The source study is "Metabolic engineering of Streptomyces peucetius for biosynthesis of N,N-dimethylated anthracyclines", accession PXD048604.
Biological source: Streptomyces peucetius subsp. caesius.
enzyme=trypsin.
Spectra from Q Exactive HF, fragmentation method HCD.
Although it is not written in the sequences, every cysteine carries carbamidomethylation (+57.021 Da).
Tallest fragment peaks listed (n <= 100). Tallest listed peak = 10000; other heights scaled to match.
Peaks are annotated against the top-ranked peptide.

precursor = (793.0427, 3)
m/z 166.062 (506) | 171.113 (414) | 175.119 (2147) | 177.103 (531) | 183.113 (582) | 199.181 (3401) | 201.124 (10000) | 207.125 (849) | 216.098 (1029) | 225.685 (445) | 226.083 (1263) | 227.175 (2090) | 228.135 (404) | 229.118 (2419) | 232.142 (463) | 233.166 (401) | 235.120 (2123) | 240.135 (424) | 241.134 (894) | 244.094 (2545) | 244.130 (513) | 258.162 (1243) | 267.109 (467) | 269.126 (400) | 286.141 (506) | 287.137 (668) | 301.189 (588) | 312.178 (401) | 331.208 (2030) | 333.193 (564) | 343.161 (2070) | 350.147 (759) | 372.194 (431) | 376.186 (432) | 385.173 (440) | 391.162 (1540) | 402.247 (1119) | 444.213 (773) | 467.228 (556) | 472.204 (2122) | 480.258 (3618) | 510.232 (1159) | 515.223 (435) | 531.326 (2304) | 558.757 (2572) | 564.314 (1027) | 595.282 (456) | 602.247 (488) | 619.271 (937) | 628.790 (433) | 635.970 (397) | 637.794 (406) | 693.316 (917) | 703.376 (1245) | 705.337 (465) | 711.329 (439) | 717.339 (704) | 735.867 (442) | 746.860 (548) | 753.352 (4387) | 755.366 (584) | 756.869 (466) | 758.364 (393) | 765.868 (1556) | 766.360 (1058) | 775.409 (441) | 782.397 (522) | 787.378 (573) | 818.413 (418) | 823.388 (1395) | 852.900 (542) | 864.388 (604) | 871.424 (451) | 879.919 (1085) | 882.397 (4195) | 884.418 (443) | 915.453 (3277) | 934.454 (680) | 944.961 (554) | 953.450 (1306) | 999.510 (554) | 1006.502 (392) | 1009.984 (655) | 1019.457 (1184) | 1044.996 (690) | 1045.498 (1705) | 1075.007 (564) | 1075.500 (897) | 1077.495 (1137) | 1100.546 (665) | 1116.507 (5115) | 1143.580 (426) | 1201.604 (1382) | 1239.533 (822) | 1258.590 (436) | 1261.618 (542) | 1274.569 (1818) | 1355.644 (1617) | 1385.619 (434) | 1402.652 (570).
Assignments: y1 (175.119); a2 (201.124); internal PH-CO (207.125); internal NE-CO (216.098); internal NE-H2O (226.083); internal IN (228.135); b2 (229.118); y2 (232.142); internal PH (235.120); internal NE (244.094); internal DK (244.130); internal HE (267.109); internal QGT-H2O (269.126); internal QGT (287.137); y3 (333.193); b3 (343.161); internal FLD (376.186); internal NEF (391.162); a4 (444.213); b4 (472.204); y4 (480.258); y9++ (510.232); y10++ (558.757); y5 (595.282); b5-NH3 (602.247); b5 (619.271); y12-H2O++ (628.790); y12++ (637.794); y13-NH3++ (693.316); y7 (753.352); y14-H2O++ (756.869); y14++ (765.868); y15++ (823.388); y8-H2O (864.388); y16++ (879.919); y8 (882.397); y17++ (953.450); y9 (1019.457); y19++ (1075.007); y19++ isotope (1075.500); y10 (1116.507); b11 (1261.618); y12 (1274.569); y13-NH3 (1385.619); y13 (1402.652)
Proposed peptides:
1) DINEFLDKQGTPHEGTDFTGR - 99%
Modifications: none
Monoisotopic mass: 2376.0982 Da
Intensity explained: 60%
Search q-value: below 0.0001
Measured neutral mass: 2376.106 Da